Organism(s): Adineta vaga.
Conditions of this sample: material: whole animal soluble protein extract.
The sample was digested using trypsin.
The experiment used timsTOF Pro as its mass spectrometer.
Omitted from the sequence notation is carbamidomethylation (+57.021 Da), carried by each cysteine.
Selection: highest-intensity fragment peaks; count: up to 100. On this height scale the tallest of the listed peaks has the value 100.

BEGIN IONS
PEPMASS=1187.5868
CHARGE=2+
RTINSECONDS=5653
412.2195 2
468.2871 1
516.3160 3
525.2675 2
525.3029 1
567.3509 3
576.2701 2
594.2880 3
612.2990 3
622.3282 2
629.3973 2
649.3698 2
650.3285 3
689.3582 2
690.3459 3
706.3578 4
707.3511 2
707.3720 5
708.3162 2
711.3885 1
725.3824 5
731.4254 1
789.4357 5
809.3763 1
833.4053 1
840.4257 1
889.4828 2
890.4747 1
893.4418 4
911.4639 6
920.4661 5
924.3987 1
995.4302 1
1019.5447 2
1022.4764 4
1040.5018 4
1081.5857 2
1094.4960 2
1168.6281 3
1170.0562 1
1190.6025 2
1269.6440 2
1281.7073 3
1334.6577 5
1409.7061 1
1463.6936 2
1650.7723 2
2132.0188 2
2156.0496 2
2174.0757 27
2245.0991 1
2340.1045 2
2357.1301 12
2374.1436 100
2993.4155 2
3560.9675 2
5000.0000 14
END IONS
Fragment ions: 516.3160 y4, 629.3973 y5 +L, 789.4357 y6 +C, 920.4661 y7 +M, 1019.5447 y8 +V, 1190.6025 y10 +GN, 1334.6577 y12 +GS, 1463.6936 y13 +E, 2174.0757 y19, 2245.0991 y20 +A, 525.2675 b5, 612.2990 b6 +S, 725.3824 b7 +I, 911.4639 b8 +W, 1040.5018 b9 +E, 2156.0496 y19-H2O, 594.2880 b6-H2O, 707.3720 b7-H2O, 893.4418 b8-H2O, 2374.1436 parent, 412.2195 internal-PLNS, 525.3029 internal-PLNSI
Candidate: EAPLNSIWEGSGNVMCLDILR, 0.99
PTMs: only the fixed ones; Mass error: +5.6 ppm; Residues the ladder does not order: P3-N5, G10-S11, G12-N13, D18-R21
Likely also present: IDSASAYTDAVISPFYDSLLVK [z=2] - 708.3162 b7, 924.3987 b9, 995.4302 b10, 1094.4960 b11, 1168.6281 y10, 1281.7073 y11